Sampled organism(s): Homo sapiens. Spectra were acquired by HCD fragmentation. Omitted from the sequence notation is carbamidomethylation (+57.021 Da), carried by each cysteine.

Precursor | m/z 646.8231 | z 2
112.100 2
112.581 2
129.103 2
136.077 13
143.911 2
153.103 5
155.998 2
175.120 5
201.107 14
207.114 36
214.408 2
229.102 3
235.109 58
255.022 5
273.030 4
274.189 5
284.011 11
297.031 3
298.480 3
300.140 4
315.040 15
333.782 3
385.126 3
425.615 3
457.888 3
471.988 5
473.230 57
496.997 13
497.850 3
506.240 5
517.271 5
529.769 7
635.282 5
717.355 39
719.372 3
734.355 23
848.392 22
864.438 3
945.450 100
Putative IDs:
1. AYLPMAENEVR - almost certain, 99%
Modified residues: none; Molecular formula: C56H89N15O18S; Calculated mass: 1291.6231 Da; Share of listed intensity explained: 74%; Organism: Homo sapiens
Marked peaks: 945.45 y8 | 235.11 b2 | 473.23 y8++ | 717.36 y6 | 207.11 a2 | 848.39 y7 | 201.11 int(PM-CO) | 136.08 imm. Y | 529.77 y9++ | 274.19 y2 | 517.27 y4 | 175.12 y1 | 300.14 int(PMA) | 229.10 int(PM)